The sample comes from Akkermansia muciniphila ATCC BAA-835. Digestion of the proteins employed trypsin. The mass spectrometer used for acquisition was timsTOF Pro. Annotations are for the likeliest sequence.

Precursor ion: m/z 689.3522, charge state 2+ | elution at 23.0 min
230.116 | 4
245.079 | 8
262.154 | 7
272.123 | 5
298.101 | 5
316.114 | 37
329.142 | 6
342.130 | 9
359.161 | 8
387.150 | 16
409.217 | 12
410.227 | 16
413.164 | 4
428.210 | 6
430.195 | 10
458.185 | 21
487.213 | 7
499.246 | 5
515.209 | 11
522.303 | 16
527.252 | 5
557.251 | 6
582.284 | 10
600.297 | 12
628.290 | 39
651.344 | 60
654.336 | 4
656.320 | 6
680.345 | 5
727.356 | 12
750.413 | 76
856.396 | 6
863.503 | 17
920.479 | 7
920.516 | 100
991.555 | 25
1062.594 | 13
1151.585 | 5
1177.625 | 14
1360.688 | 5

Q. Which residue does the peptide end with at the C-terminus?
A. Arginine (R)

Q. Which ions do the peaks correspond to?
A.
262.15	y2
409.22	y3
522.30	y4
651.34	y5
750.41	y6
863.50	y7
920.52	y8
991.56	y9
1062.59	y10
1177.63	y11
316.11	b3
387.15	b4
458.19	b5
515.21	b6
628.29	b7
727.36	b8
856.40	b9
298.10	b3-H2O
430.20	a5
487.21	a6
600.30	a7
680.35	p-H2O++

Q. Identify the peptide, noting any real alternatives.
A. AEDAAGLVELFSR (0.99)

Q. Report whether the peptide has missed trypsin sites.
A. None.

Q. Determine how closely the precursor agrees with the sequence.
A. Compared with the calculated m/z (689.3541), the error amounts to -2.7 ppm.